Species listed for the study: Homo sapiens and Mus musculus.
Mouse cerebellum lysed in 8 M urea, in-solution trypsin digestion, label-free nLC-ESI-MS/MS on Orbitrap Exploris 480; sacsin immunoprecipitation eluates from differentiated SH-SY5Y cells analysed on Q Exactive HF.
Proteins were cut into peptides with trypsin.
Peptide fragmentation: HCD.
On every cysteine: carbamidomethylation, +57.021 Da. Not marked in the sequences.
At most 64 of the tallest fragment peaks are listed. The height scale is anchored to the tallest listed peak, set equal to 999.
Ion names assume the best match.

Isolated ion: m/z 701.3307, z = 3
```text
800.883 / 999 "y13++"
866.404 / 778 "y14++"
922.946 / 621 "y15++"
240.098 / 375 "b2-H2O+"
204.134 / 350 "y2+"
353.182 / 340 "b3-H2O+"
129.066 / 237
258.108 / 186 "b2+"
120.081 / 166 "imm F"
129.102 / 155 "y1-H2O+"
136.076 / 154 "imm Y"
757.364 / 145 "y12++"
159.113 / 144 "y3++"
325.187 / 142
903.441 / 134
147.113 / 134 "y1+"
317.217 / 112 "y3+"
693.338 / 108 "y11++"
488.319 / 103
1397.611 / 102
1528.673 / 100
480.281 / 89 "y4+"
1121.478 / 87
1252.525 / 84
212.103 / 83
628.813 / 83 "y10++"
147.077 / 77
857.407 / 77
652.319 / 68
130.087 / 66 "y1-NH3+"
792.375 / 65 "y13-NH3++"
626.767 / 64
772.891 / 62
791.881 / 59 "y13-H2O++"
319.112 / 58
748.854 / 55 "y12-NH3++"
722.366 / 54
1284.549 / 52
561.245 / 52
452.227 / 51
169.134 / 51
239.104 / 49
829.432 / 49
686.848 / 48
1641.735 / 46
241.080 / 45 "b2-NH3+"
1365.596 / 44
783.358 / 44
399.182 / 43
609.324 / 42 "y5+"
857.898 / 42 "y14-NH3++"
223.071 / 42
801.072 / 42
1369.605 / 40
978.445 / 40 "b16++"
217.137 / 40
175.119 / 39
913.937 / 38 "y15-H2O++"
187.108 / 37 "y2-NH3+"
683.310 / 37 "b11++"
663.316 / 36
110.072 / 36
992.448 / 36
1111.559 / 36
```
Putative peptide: EQLMSQEERSFQEYLGK - 99%
Precursor error: -4.0 ppm; Explained intensity: 69%; Cleavages seen: 12 of 16; Observed mass: 2100.970 Da